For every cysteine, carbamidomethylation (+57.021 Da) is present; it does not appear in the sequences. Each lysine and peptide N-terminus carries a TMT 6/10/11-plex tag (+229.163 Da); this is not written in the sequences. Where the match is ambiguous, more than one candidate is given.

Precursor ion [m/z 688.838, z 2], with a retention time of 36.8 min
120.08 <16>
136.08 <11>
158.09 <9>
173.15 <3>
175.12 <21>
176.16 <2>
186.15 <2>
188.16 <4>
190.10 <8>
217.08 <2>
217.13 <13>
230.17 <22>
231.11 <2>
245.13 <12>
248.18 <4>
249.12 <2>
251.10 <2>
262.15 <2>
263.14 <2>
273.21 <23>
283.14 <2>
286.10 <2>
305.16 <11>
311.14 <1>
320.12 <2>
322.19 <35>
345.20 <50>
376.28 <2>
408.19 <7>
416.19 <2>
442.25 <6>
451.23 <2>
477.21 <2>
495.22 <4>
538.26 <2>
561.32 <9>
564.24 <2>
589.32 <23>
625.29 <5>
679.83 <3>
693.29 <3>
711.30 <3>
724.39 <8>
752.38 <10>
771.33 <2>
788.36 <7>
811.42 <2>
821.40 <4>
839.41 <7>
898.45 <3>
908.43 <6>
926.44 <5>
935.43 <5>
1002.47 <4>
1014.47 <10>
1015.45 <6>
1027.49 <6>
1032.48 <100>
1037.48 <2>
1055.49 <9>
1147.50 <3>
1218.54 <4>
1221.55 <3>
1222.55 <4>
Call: DPFYSSEFR (secure, 99%)
Modifications: only the fixed ones; Chemical formula: C61[13C]4H90N13[15N]O19; Monoisotopic mass: 1375.6611 Da; Cleavages seen: 8 of 8; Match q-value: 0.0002; Observed mass: 1375.661 Da; Residues whose order the peaks leave open: none
Assigned peaks:
175.12 y1
322.19 y2
451.23 y3
538.26 y4
625.29 y5
788.36 y6
935.43 y7
1032.48 y8
345.20 b1
442.25 b2
589.32 b3
752.38 b4
839.41 b5
926.44 b6
1055.49 b7
158.09 y1-NH3
305.16 y2-NH3
771.33 y6-NH3
1014.47 y8-H2O
1015.45 y8-NH3
821.40 b5-H2O
908.43 b6-H2O
1037.48 b7-H2O
561.32 a3
724.39 a4
811.42 a5
898.45 a6
1027.49 a7
679.83 precursor-H2O(2+)
217.08 int SE
217.13 int PF-CO
245.13 int PF
251.10 int YS
283.14 int FY-CO
311.14 int FY
408.19 int PFY
495.22 int PFYS
711.30 int PFYSSE
120.08 imm. F
136.08 imm. Y
230.17 whole tag

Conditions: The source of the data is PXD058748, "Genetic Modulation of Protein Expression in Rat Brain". Organism of origin: Rattus norvegicus. Digestion protease: trypsin. Instrument: Orbitrap Fusion, HCD.